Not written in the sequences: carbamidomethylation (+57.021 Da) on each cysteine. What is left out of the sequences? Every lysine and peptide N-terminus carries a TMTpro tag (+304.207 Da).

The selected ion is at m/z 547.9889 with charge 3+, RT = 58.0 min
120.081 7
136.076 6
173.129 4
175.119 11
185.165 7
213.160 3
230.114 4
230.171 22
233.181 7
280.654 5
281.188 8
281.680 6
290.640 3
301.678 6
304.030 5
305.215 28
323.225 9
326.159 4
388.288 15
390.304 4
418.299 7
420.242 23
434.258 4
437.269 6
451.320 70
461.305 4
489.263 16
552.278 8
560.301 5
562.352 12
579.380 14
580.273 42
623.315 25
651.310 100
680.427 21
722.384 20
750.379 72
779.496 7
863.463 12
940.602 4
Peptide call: DCAVIVTQK - firm
Mass error: +1.9 ppm | Matched intensity: 74% | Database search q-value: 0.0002 | Organism: Rattus norvegicus | Measured neutral mass: 1640.945 Da
Assignments: 185.165 internal-VI-CO, 213.160 internal-VI, 230.114 internal-TQ, 281.680 y2-NH3^2, 305.215 intact tag, 420.242 b1, 451.320 y1, 552.278 a2, 562.352 y2-NH3, 579.380 y2, 580.273 b2, 623.315 a3, 651.310 b3, 680.427 y3, 722.384 a4, 750.379 b4, 779.496 y4, 863.463 b5

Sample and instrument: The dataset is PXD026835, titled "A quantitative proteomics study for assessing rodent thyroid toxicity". The origin of the sample is Rattus norvegicus. The sample: strain: Wistar (RjHan:WI), male; material: liver; fraction: 1. The digestion used trypsin. Measured on Q Exactive HF (HCD).